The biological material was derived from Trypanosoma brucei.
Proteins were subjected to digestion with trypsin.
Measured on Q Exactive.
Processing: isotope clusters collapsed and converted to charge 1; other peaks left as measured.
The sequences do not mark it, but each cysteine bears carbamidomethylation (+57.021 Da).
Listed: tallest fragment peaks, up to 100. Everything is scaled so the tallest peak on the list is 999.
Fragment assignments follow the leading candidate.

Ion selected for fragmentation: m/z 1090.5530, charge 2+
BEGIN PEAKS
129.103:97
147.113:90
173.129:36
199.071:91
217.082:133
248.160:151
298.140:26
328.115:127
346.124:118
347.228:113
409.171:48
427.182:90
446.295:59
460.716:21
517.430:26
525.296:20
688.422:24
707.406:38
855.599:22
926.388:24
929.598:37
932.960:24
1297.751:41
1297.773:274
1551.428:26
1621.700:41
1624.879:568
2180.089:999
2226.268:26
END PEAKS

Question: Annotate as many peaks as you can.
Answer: y1 at 147.11, y2 at 248.16, y3 at 347.23, y4 at 446.30, y6 at 688.42, y8 at 929.60, y12 at 1297.77, y15 at 1624.88, b3 at 298.14, b4 at 427.18, b15 at 1621.70, y1-H2O at 129.10, b4-H2O at 409.17, p at 2180.09, internal SE-H2O at 199.07, internal SE at 217.08, internal PDD at 328.12, internal SEE at 346.12

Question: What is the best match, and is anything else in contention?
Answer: [Gln->pyro-Glu]-QVSEEPDDGPVDKIEIVVTK (high)

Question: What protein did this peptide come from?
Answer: DNA/RNA-binding protein Alba-like domain-containing protein (Tb11.02.2040, Q385X1), residues 74 to 93.

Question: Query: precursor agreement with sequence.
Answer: The deviation from the calculated m/z of 1090.5521 is +0.8 ppm.

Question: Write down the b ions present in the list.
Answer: b3, b4 and b15.